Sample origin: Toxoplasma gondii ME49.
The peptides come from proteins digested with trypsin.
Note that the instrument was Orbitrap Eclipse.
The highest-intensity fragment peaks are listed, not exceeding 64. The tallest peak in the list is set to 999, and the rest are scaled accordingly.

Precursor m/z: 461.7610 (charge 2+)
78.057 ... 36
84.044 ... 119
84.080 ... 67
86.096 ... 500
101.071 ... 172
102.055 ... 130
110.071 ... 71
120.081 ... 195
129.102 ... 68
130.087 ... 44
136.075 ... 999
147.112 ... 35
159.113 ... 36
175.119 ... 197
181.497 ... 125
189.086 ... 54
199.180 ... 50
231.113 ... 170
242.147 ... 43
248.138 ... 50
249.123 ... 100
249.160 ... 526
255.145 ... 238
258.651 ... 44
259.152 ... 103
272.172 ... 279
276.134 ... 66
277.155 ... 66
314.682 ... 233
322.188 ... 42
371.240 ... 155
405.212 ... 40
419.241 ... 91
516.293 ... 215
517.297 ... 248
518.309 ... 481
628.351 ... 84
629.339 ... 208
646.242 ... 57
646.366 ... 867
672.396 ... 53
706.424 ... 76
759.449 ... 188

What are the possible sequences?
1) YLQFVPR [0.99]

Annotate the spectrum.
mz,ion
84.044,Q-17 immonium
86.096,L/I immonium
101.071,Q immonium
120.081,F immonium
136.075,Y immonium
175.119,y1
248.138,int. QF-28
249.160,a2
255.145,y2-17
272.172,y2
276.134,int. QF
277.155,b2
371.240,y3
405.212,b3
518.309,y4
629.339,y5-17
646.366,y5
759.449,y6

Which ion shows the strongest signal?
At m/z 136.075 the ion is Y immonium, which denotes the immonium ion of tyrosine.

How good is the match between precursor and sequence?
Theory gives m/z 461.7609; the error is then +0.2 ppm.

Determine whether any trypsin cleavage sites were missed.
Missed cleavages: none.